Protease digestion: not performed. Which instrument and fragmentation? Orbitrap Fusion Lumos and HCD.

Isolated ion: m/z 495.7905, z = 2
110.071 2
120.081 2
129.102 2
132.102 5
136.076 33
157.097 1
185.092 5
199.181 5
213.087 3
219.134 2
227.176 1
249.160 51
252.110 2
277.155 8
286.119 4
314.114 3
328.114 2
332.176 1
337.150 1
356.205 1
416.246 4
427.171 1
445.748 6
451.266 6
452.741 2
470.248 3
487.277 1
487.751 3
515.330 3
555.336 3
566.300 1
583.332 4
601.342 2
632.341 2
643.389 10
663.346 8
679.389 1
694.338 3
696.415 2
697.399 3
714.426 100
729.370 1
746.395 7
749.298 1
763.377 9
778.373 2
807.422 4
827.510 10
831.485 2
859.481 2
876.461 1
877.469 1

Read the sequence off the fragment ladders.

A precursor at m/z 495.7905 with charge 2+ means a neutral mass of 989.566 Da.

Start at 19.018 (water plus a proton) and follow the y series from the C-terminus:
y1 132.102: +113.084 = L/I
y? 515.330: +383.228 = a stretch of undetermined residues
y? 643.389: +128.059 = Q
y? 714.426: +71.037 = A
y? 827.510: +113.084 = L/I
MH+ minus the last y ion: 163.06 = Y

The b ladder begins at 1.007 (a proton) and is read from the N-terminus:
b2 277.155: +276.148 = a gap that may be L/I + Y (this step gives no order)
b? 746.395: +469.240 = a stretch of undetermined residues
b? 859.481: +113.086 = L/I
Spacing between the final b ion and MH+ minus water: 113.08 = L/I

Across the two ladders, b 746.395 to the complement of y 515.330: 270.14 = a gap that may be N + R (this step gives no order)

Together the steps give YLAQ[gap 270.14]LL, with each open stretch written as its mass. L stands for leucine or isoleucine, which have the same mass.

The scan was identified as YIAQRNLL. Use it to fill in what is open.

Gap 270.14 -> RN (270.144)
Its calculated mass is 989.566 Da, and the precursor gives 989.566.

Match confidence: firm, 99%
Identified fragments:
132.102 y1
515.330 y4
643.389 y5
714.426 y6
827.510 y7
277.155 b2
746.395 b6
859.481 b7
227.176 y2-H2O
697.399 y6-NH3
729.370 b6-NH3
249.160 a2
831.485 a7
487.277 parent-NH3++
356.205 internal AQR
470.248 internal AQRN
136.076 Y immonium